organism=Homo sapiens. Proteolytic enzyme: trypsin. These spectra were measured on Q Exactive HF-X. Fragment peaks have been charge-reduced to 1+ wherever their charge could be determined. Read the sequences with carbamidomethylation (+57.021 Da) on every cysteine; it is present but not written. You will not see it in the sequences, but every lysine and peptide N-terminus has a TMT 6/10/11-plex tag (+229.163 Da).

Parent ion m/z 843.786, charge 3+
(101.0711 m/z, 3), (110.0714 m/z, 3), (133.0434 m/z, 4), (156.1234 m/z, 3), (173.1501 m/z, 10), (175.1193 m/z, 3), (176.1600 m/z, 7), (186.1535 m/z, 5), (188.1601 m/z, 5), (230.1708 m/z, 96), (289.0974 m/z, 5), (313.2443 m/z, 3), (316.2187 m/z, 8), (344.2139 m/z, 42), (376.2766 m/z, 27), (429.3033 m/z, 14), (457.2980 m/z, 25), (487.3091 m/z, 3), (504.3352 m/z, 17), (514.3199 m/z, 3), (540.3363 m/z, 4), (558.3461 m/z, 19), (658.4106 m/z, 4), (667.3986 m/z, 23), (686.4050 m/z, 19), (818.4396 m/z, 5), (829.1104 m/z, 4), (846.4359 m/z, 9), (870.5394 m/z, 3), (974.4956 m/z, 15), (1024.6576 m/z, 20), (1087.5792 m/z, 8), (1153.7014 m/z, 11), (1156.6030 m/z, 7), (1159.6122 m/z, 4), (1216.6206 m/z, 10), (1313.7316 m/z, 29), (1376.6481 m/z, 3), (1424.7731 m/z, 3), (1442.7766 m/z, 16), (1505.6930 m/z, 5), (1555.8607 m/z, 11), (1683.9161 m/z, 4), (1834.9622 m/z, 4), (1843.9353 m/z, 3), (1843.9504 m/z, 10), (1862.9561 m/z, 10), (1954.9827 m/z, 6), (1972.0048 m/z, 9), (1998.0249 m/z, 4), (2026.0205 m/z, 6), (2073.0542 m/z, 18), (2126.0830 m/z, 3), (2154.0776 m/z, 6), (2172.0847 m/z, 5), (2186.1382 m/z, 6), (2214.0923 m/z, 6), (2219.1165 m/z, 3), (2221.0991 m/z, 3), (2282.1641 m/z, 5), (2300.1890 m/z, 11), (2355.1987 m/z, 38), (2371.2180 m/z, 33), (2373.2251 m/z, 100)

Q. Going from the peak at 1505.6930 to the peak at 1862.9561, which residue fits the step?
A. The gap is 357.2631, which matches lysine (K) with a TMT 6/10/11-plex tag, residue mass 357.2579.

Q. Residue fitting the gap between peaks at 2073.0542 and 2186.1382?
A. With a residue mass of 113.0841, leucine or isoleucine (L/I) matches the gap of 113.0840.

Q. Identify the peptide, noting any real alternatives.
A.
#1 NLTQCQLECEKYQK - confident

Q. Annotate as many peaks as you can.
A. {"imm(Q)": 101.0711, "imm(C(cam))": 133.0434, "cleaved tag": 230.1708, "int(QC)": 289.0974, "a1": 316.2187, "b1": 344.2139, "y1": 376.2766, "a2": 429.3033, "b2": 457.2980, "y2-NH3": 487.3091, "y2": 504.3352, "b3-H2O": 540.3363, "b3": 558.3461, "a4": 658.4106, "y3": 667.3986, "b4": 686.4050, "a5": 818.4396, "b5": 846.4359, "b6": 974.4956, "y4": 1024.6576, "b7": 1087.5792, "y5": 1153.7014, "b8": 1216.6206, "y6": 1313.7316, "b9": 1376.6481, "y7-H2O": 1424.7731, "y7": 1442.7766, "b10": 1505.6930, "y8": 1555.8607, "y9": 1683.9161, "a11": 1834.9622, "y10": 1843.9504, "b11": 1862.9561, "y11-NH3": 1954.9827, "y11": 1972.0048, "a12": 1998.0249, "b12": 2026.0205, "y12": 2073.0542, "a13": 2126.0830, "b13": 2154.0776, "y13": 2186.1382}

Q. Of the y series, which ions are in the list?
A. y1, y2, y3, y4, y5, y6, y7, y8, y9, y10, y11, y12 and y13.

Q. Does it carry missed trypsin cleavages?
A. 1 found, after K11.

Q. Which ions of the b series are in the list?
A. b1, b2, b3, b4, b5, b6, b7, b8, b9, b10, b11, b12 and b13.

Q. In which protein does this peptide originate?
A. Progesterone-induced-blocking factor 1 (PIBF1, Q8WXW3), residues 480 to 493.